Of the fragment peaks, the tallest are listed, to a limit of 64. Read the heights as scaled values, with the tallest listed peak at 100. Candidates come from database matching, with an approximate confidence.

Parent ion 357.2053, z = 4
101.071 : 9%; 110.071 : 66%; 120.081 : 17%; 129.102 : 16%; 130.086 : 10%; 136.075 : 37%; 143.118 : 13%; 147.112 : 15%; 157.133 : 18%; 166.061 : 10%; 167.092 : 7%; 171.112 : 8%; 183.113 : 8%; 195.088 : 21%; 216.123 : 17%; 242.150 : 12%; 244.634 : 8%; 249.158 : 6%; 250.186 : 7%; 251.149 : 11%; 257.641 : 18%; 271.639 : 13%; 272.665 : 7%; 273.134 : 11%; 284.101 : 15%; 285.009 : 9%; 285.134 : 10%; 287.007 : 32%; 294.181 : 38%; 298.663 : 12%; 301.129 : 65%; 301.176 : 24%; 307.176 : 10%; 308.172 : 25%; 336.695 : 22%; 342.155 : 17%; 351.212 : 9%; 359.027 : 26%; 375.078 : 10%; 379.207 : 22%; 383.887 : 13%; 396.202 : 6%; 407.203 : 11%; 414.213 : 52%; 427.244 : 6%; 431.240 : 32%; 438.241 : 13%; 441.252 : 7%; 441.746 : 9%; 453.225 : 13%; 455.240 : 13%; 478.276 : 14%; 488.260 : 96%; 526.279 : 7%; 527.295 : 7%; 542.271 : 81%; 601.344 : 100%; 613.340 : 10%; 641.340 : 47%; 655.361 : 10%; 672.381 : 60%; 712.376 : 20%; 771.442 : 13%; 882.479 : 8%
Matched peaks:
y5: 601.344
y4: 488.260
YHLQ internal: 542.271
Imm-H: 110.071
YH internal: 301.129
y6: 672.381
b3: 414.213
y2: 294.181
Imm-Y: 136.075
y3: 431.240
LGH internal: 308.172
y5^2+: 301.176
HLQ internal: 379.207
y6^2+: 336.695
GH internal: 195.088
y3^2+: 216.123
Imm-F: 120.081
GHF internal: 342.155
y1-H2O: 129.102
y1: 147.112
HLQV internal: 478.276
y10^3+: 383.887
LGHF internal: 455.240
y7: 771.442
y11^3+: 438.241
VA-CO internal: 143.118
LQ internal: 242.150
HL internal: 251.149
YH-CO internal: 273.134
y1-NH3: 130.086
HF internal: 285.134
b5: 655.361
y8-NH3^2+: 441.746
Imm-Q: 101.071
y4^2+: 244.634
VA internal: 171.112
y8-NH3: 882.479
b4: 527.295
GH-CO internal: 167.092
b3-H2O: 396.202
a2: 249.158
Interpretation: LYHLQVALGHFK
Chance of being right: 0.99
Mods: none
Molecular formula: C69H104N18O15
Calculated monoisotopic mass: 1424.7929 Da
Share of listed intensity explained: 76%
Cleavages seen: 11 of 11
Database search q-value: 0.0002
Neutral mass: 1424.792 Da
Order not shown by the fragments: none

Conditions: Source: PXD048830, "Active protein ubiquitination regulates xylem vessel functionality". Organism(s): Arabidopsis thaliana. Experimental condition: material: seedling; treatment: dexamethasone (DEX); dose: 10 uM; time: 6 h; medium: Murashige and Skoog medium; extract: ubiquitin remnant (K-ε-GG) peptide immunoprecipitation. Digestion protease: trypsin. The instrument was Q Exactive Plus, and the fragmentation method was HCD.